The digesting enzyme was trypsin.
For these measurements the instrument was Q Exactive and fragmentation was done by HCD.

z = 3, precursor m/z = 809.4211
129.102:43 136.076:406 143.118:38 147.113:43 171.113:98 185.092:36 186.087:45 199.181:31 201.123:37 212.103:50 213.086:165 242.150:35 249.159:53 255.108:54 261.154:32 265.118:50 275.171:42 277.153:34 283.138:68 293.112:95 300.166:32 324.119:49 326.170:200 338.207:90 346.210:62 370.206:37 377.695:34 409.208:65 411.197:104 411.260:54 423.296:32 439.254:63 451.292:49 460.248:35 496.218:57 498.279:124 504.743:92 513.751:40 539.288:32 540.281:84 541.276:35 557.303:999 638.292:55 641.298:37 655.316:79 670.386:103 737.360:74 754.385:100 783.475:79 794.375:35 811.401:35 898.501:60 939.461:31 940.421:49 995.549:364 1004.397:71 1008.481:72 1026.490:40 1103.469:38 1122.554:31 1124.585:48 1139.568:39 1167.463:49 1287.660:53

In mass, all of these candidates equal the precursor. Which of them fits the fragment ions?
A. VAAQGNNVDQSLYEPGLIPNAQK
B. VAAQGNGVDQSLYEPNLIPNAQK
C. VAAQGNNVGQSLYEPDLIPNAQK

Choose C, VAAQGNNVGQSLYEPDLIPNAQK.

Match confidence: confident
Ion assignments:
* 129.102 = y1-18
* 136.076 = Imm-Y
* 143.118 = a2
* 147.113 = y1
* 171.113 = b2
* 185.092 = int. PD-28
* 186.087 = int. QG
* 201.123 = int. SL
* 212.103 = int. PN
* 213.086 = int. PD
* 242.150 = b3
* 249.159 = int. LY-28
* 265.118 = int. YE-28
* 275.171 = y2
* 277.153 = int. LY
* 283.138 = int. PNA
* 293.112 = int. YE
* 326.170 = int. PDL
* 346.210 = y3
* 370.206 = b4
* 411.197 = int. PNAQ
* 439.254 = int. PDLI
* 460.248 = y4
* 498.279 = y9^2
* 540.281 = y5-17
* 541.276 = b6
* 557.303 = y5
* 638.292 = b7-17
* 655.316 = b7
* 670.386 = y6
* 737.360 = b8-17
* 754.385 = b8
* 783.475 = y7
* 794.375 = b9-17
* 811.401 = b9
* 898.501 = y8
* 939.461 = b10
* 995.549 = y9
* 1008.481 = b11-18
* 1026.490 = b11
* 1122.554 = b12-17
* 1124.585 = y10
* 1139.568 = b12
* 1287.660 = y11